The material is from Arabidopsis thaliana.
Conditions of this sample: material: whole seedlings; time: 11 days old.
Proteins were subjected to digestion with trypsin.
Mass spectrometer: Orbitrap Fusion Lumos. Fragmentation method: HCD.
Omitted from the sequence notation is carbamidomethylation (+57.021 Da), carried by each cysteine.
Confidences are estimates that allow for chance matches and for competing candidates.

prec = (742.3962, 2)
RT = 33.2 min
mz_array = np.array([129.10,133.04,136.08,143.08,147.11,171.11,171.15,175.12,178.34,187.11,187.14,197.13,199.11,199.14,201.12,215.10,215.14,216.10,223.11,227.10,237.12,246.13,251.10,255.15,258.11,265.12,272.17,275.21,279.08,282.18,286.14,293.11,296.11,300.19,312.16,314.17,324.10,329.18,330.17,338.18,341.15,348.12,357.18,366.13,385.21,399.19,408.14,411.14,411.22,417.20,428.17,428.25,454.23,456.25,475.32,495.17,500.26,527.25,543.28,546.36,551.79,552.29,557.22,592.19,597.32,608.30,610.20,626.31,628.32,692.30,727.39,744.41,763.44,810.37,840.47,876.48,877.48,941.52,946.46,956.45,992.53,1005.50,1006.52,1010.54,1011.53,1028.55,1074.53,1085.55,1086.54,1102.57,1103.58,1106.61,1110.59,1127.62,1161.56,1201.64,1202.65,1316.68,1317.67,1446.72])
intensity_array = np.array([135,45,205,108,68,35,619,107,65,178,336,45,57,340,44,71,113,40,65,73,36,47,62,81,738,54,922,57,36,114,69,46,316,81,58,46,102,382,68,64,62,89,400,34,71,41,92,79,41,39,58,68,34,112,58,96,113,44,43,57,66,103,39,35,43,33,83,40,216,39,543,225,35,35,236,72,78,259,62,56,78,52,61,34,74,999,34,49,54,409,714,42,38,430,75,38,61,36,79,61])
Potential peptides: {"AADVVSTIVQNNPR": "99%"}
Modifications: none
Precursor mass error: -0.8 ppm
Cleavages seen: 11 of 13
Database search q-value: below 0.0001
Order not shown by the fragments: none
Ions assigned:
- y(9), 1028.55
- y(2), 272.17
- b(3), 258.11
- y(6), 727.39
- y(10), 1127.62
- b(4), 357.18
- a(4), 329.18
- int TI-CO, 187.14
- y(8), 941.52
- y(7), 840.47
- y(5), 628.32
- int VS, 187.11
- int TI, 215.14
- y(4), 500.26
- b(5), 456.25
- b(2), 143.08
- y(1), 175.12
- y(2)-NH3, 255.15
- y(9)-NH3, 1011.53
- int DV, 215.10
- int ADVV, 385.21
- int ADV, 286.14
- a(5), 428.25
- int DVV, 314.17
- int TI-H2O, 197.13
- b(6), 543.28
- b(7)-H2O, 626.31
- y(10)-NH3, 1110.59
- y(9)-H2O, 1010.54
Probably co-isolated: VVTIDSYEDVPENSEASLKK [z=3] - y(1) 147.11, b(2) 199.14, y(2) 275.21, b(3) 300.19, y(4) 475.32, y(5) 546.36, y(8) 876.48, y(10) 1102.57, y(11) 1201.64